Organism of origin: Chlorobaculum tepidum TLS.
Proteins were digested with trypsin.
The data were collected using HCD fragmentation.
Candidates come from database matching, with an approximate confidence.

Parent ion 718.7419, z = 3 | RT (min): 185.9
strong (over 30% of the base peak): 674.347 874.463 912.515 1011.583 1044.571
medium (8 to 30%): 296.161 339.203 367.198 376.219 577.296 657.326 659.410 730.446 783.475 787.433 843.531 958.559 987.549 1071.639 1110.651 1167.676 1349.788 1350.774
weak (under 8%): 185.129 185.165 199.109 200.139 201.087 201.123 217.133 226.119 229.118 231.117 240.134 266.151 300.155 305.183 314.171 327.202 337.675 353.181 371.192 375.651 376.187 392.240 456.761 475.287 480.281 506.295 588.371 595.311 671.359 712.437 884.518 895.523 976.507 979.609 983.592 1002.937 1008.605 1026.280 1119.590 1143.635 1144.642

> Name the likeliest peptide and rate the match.
IRLSELAEVVGLSIPSVSER (prob. 0.99)

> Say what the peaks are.
185.129: int. LA, 201.087: int. AE, 201.123: int. LS, 229.118: int. EV, 296.161: int. ELA-H2O, 300.155: int. AEV, 314.171: int. ELA, 337.675: y_6++, 371.192: int. PSVS, 392.240: b_7++, 456.761: b_8++, 506.295: b_9++, 577.296: y_5+, 657.326: y_6-NH3+, 674.347: y_6+, 712.437: b_6+, 783.475: b_7+, 787.433: y_7+, 874.463: y_8+, 884.518: a_8+, 912.515: b_8+, 983.592: a_9+, 987.549: y_9+, 1011.583: b_9+, 1044.571: y_10+, 1110.651: b_10+, 1143.635: y_11+, 1144.642: y_11+ 13C, 1167.676: b_11+, 1349.788: b_13-H2O+, 1350.774: b_13-NH3+